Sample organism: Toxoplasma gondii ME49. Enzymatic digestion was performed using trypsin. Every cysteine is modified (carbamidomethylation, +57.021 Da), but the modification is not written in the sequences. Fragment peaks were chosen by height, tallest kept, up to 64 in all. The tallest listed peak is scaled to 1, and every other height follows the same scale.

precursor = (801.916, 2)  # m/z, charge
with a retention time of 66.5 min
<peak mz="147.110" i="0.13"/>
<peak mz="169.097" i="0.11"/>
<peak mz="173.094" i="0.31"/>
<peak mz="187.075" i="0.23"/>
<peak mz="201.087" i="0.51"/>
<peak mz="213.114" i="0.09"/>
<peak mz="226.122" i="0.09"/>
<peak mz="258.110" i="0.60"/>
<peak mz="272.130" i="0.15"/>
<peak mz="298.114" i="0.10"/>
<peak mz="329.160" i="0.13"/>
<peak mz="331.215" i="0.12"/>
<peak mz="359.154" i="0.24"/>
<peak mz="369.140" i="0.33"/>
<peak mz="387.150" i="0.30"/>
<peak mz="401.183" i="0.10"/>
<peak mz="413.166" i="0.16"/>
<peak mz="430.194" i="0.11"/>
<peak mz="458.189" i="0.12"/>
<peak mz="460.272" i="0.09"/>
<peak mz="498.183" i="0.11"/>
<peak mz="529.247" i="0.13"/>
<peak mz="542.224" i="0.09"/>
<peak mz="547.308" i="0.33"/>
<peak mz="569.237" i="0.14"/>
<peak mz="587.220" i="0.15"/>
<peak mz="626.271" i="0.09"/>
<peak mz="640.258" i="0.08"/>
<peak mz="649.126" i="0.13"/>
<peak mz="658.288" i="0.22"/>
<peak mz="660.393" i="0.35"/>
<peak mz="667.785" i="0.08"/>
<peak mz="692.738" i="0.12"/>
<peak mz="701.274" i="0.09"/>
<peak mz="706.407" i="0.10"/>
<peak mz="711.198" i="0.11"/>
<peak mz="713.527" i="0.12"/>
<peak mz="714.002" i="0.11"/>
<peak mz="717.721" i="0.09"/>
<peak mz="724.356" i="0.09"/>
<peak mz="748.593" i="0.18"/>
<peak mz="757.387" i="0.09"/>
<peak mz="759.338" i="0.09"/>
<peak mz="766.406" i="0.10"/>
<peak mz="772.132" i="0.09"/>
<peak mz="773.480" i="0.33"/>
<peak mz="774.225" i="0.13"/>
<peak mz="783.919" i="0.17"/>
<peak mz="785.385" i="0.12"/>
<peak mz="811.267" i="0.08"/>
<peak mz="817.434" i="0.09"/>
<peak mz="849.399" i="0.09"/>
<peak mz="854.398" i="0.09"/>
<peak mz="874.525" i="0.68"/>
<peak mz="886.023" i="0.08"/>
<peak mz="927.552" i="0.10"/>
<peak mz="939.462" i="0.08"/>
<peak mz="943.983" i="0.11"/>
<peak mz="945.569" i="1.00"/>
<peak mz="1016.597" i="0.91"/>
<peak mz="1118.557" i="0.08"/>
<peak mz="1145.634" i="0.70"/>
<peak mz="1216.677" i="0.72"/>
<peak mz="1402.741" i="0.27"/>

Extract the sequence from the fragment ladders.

The precursor ion at m/z 801.916 carries charge 2+, so its neutral mass is 1601.817 Da.

y series, C-terminal end first, starting from the mass of water plus a proton (19.018):
y(n) 460.272: +441.254 = an unresolved gap
y(n) 547.308: +87.036 = S
y(n) 660.393: +113.085 = L/I
y(n) 773.480: +113.087 = L/I
y(n) 874.525: +101.045 = T
y(n) 945.569: +71.044 = A
y(n) 1016.597: +71.028 = A
y(n) 1145.634: +129.037 = E
y(n) 1216.677: +71.043 = A
y(n) 1402.741: +186.064 = possibly W, or A + D, or E + G
Remainder from the last y ion to MH+: 200.08 = possibly A + E

From the N-terminus, the b series, with one proton (1.007) as its origin:
b2 201.087: +200.080 = possibly A + E
b3 258.110: +57.023 = G
b4 387.150: +129.040 = E
b5 458.189: +71.039 = A

The steps fix [200.080]GEAEAATLLS[441.254], where a mass stands for residues that they leave open. Each L may be isoleucine.

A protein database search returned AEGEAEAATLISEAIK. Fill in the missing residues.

AE weighs 200.080, for the gap of 200.080.
EAIK weighs 441.259, for the gap of 441.254.
The whole peptide comes to 1601.815 Da, against 1601.817 measured.

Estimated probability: 99%
Peak identities: 173.094 a2 | 201.087 b2 | 258.110 b3 | 359.154 a4 | 369.140 b4-H2O | 387.150 b4 | 430.194 a5 | 458.189 b5 | 460.272 y4 | 547.308 y5 | 640.258 b7-H2O | 660.393 y6 | 757.387 y15-H2O 2+ | 766.406 y15 2+ | 773.480 y7 | 874.525 y8 | 927.552 y9-H2O | 945.569 y9 | 1016.597 y10 | 1145.634 y11 | 1216.677 y12 | 1402.741 y14